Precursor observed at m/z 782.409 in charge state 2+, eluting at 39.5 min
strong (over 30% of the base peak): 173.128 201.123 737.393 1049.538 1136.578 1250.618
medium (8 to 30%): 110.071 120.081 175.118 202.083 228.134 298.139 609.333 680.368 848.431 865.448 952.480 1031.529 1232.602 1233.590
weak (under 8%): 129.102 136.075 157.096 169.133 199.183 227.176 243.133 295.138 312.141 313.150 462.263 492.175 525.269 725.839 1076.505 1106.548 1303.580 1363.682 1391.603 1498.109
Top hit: SLINSPSQGAFSSLR
Conf.: very high, 99%
Other possibilities: none
Modified residues: none | Calculated mass: 1562.8053 Da | Explained intensity: 84% | Backbone bonds with an ion: 11 of 14 | Measured neutral mass: 1562.803 Da
Peaks accounted for:
y10	1049.54
a2	173.13
b2	201.12
y12	1250.62
y11	1136.58
y7	737.39
y1	175.12
y9	952.48
y8	865.45
y5	609.33
y12-NH3	1233.59
int NS	202.08
int IN	228.13
y12-H2O	1232.60
y8-NH3	848.43
immonium F	120.08
y6	680.37
y10-H2O	1031.53
int LI	227.18
y10^2	525.27
int PSQ	313.15
int PSQ-H2O	295.14
y13	1363.68
y4	462.26

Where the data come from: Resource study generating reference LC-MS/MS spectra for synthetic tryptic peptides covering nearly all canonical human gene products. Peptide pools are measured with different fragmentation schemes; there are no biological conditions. Recorded for this sample: run type: standard. Fragmented by HCD. These are synthetic peptides, not a digest.